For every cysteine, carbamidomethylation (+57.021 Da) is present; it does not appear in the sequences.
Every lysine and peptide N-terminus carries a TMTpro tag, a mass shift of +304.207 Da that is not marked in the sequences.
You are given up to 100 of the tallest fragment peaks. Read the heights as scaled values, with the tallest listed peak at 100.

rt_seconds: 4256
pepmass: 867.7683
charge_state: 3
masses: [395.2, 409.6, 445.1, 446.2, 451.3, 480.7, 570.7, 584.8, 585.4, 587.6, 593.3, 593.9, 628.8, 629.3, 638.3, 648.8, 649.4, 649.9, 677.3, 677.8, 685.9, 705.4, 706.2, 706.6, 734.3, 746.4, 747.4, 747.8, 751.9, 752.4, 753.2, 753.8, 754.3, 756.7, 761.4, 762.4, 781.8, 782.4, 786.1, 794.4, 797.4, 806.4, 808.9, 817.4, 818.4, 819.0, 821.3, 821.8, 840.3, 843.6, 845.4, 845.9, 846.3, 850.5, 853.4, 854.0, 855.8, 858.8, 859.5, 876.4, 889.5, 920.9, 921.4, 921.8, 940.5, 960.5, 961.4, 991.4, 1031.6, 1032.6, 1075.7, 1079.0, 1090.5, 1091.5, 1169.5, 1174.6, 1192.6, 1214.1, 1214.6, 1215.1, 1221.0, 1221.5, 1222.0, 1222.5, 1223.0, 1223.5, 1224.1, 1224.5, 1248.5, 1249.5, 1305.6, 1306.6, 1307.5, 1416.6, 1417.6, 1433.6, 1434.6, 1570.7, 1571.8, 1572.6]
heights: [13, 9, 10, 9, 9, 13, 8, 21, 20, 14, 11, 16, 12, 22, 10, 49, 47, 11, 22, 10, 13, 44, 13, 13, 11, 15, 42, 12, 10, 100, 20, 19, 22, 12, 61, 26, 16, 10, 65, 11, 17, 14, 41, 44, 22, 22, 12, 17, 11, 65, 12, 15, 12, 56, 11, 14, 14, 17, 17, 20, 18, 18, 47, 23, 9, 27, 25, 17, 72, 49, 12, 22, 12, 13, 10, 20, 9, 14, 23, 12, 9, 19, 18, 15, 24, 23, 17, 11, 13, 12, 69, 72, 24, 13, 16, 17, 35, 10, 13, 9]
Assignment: EAAEIAAAHQGGTVDDWESALR
Conf.: near certain
Modifications: only the fixed ones; Calculated monoisotopic mass: 2600.2791 Da; Mass error: +1.5 ppm; Explained intensity: 34%; Backbone bonds with an ion: 13 of 21; Protein's organism: Streptomyces formicae
Interpreted peaks:
mz,ion
761.4,y6
876.4,y7
991.4,y8
1090.5,y9
1248.5,y11
1305.6,y12
1433.6,y13
1570.7,y14
786.1,y14^2+
705.4,b4
889.5,b6
960.5,b7
1031.6,b8
584.8,b9^2+
648.8,b10^2+
677.8,b11^2+
806.4,b14^2+
921.4,b16^2+
1079.0,b18^2+
1214.6,b21^2+
747.4,b13-H2O^2+
762.4,y6 isotope
1032.6,b8 isotope
1249.5,y11 isotope

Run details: Organism: Streptomyces formicae. Sample details: material: whole-cell biomass; medium: SFM agar; time: 5 days growth. The peptides come from proteins digested with trypsin. Instrument: Orbitrap Eclipse; fragmentation: CID. Fragment tolerance: 0.5 m/z.